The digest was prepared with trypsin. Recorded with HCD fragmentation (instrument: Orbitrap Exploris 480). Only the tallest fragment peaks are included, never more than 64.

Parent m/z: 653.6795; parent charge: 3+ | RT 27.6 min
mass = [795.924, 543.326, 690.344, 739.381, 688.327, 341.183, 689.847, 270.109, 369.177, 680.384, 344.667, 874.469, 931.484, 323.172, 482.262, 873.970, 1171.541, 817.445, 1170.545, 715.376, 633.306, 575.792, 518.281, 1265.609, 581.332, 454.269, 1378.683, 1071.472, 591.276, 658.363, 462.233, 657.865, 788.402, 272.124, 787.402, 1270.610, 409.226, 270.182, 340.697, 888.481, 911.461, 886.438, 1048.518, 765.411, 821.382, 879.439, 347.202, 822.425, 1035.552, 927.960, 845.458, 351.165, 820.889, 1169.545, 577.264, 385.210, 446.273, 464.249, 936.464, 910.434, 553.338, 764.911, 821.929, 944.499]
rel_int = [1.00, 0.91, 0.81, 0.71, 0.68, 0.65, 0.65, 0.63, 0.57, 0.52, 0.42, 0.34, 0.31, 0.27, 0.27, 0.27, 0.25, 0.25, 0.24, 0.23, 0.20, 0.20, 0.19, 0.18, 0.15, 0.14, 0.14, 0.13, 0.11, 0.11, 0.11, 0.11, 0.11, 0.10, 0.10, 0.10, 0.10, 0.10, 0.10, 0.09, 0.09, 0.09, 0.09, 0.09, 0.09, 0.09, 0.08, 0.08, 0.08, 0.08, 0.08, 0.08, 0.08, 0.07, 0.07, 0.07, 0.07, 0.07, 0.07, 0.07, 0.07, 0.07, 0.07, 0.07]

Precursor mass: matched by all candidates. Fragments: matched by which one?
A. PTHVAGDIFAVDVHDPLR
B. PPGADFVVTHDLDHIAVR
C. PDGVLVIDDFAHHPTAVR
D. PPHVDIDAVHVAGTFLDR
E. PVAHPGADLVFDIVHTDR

C

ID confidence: 0.90
Peak assignments:
mz,ion
795.924,y14++
543.326,y5
690.344,y12++ isotope
739.381,y13++
341.183,a4
689.847,y12++
270.109,b3
369.177,b4
680.384,y6
874.469,y16++ isotope
931.484,y17++
482.262,b5
873.970,y16++
817.445,y7
633.306,y11++
575.792,y10++
518.281,y9++
1265.609,y11
581.332,b6
454.269,a5
1378.683,y12
272.124,int DGV
409.226,y7++
270.182,int GVL
340.697,y6++
888.481,y8
1035.552,y9
845.458,y15++
351.165,b4-H2O
385.210,int DGVL
446.273,y4
464.249,b5-H2O
553.338,a6